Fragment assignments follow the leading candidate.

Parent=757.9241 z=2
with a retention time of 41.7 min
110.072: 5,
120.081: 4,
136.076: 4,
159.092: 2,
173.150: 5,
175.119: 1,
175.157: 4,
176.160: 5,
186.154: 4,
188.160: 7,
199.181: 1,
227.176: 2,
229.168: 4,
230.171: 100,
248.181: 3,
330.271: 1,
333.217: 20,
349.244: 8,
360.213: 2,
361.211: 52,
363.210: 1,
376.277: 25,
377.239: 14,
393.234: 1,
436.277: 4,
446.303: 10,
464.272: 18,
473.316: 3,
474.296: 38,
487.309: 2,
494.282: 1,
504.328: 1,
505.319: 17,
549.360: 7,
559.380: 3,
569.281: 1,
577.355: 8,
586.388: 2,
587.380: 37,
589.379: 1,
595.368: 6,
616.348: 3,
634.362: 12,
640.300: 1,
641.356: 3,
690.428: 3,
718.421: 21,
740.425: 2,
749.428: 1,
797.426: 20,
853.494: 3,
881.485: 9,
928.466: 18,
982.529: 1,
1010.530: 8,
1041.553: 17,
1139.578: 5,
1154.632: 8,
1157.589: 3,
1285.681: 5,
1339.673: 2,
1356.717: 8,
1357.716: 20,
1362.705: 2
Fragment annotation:
* 376.277 = y1 +K(tmt)
* 505.319 = y2 +E
* 634.362 = y3 +E
* 797.426 = y4 +Y
* 928.466 = y5 +M
* 1041.553 = y6 +L
* 1154.632 = y7 +I
* 361.211 = b1 +(tmt)-M
* 474.296 = b2 +I
* 587.380 = b3 +L
* 718.421 = b4 +M
* 881.485 = b5 +Y
* 1010.530 = b6 +E
* 1139.578 = b7 +E
* 487.309 = y2-H2O
* 616.348 = y3-H2O
* 333.217 = a1
* 446.303 = a2
* 559.380 = a3
* 690.428 = a4
* 853.494 = a5
* 982.529 = a6
* 199.181 = internal IL-CO
* 227.176 = internal IL
* 136.076 = imm Y
* 230.171 = intact tag
Call: (tmt)-MILMYEEK(tmt)
Match confidence: high
Elemental formula: C63[13C]8H117N11[15N]2O18S2
Matched intensity: 72%
Source protein: Allograft inflammatory factor 1 (AIF1, P55008)
Location: 120-127
Organism: Homo sapiens
Residues the ladder does not order: none

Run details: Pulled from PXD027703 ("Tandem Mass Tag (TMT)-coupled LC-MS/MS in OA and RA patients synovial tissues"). Organism of origin: Homo sapiens. The sample: run type: fraction series; material: synovial tissue; mixed groups: rheumatoid arthritis pools and osteoarthritis pools; extract: high pH reversed-phase peptide fraction. Protease: trypsin. Instrument: Q Exactive, HCD.